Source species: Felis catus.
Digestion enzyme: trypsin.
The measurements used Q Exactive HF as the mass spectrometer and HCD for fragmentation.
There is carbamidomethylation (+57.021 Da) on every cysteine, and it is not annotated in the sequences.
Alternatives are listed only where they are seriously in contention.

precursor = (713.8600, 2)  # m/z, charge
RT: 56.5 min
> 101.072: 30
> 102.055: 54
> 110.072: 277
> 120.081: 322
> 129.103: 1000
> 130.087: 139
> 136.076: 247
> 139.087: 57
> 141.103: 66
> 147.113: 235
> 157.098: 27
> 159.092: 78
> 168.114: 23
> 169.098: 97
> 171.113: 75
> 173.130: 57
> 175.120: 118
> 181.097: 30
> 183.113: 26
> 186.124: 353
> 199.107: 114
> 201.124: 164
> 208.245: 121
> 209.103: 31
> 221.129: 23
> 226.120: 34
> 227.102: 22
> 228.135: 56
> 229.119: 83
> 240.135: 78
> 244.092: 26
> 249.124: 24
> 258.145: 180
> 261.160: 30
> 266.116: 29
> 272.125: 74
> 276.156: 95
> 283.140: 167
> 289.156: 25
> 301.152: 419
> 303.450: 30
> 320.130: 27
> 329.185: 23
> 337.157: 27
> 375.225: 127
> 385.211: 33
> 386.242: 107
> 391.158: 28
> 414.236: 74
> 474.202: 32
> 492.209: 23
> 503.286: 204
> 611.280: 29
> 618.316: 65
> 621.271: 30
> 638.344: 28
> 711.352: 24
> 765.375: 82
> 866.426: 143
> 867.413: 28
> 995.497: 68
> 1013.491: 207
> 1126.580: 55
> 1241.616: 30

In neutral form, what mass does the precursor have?
The m/z less the proton mass (1.00728), all multiplied by 2, is 1425.705 Da.

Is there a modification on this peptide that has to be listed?
No modification to report.

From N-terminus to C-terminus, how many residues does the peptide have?
Number of residues: 13.

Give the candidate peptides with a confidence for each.
GKDIFTFDGAVEK
How sure: very strong

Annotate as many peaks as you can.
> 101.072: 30 ?
> 102.055: 54 imm(E)
> 110.072: 277 ?
> 120.081: 322 imm(F)
> 129.103: 1000 y(1)-18
> 130.087: 139 y(1)-17
> 136.076: 247 ?
> 139.087: 57 ?
> 141.103: 66 ?
> 147.113: 235 y(1)
> 157.098: 27 ?
> 159.092: 78 ?
> 168.114: 23 b(2)-18
> 169.098: 97 b(2)-17
> 171.113: 75 int AV
> 173.130: 57 ?
> 175.120: 118 ?
> 181.097: 30 ?
> 183.113: 26 ?
> 186.124: 353 b(2)
> 199.107: 114 ?
> 201.124: 164 int DI-28
> 208.245: 121 ?
> 209.103: 31 ?
> 221.129: 23 int FT-28
> 226.120: 34 ?
> 227.102: 22 ?
> 228.135: 56 int GAV
> 229.119: 83 int DI
> 240.135: 78 ?
> 244.092: 26 int DGA
> 249.124: 24 int FT
> 258.145: 180 y(2)-18
> 261.160: 30 int IF
> 266.116: 29 ?
> 272.125: 74 ?
> 276.156: 95 y(2)
> 283.140: 167 b(3)-18
> 289.156: 25 ?
> 301.152: 419 b(3)
> 303.450: 30 ?
> 320.130: 27 ?
> 329.185: 23 ?
> 337.157: 27 ?
> 375.225: 127 y(3)
> 385.211: 33 ?
> 386.242: 107 a(4)
> 391.158: 28 ?
> 414.236: 74 b(4)
> 474.202: 32 ?
> 492.209: 23 ?
> 503.286: 204 y(5)
> 611.280: 29 ?
> 618.316: 65 y(6)
> 621.271: 30 ?
> 638.344: 28 ?
> 711.352: 24 ?
> 765.375: 82 y(7)
> 866.426: 143 y(8)
> 867.413: 28 ?
> 995.497: 68 ?
> 1013.491: 207 y(9)
> 1126.580: 55 y(10)
> 1241.616: 30 y(11)

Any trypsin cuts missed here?
After K2; 1 in total.

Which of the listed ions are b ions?
b2, b3 and b4.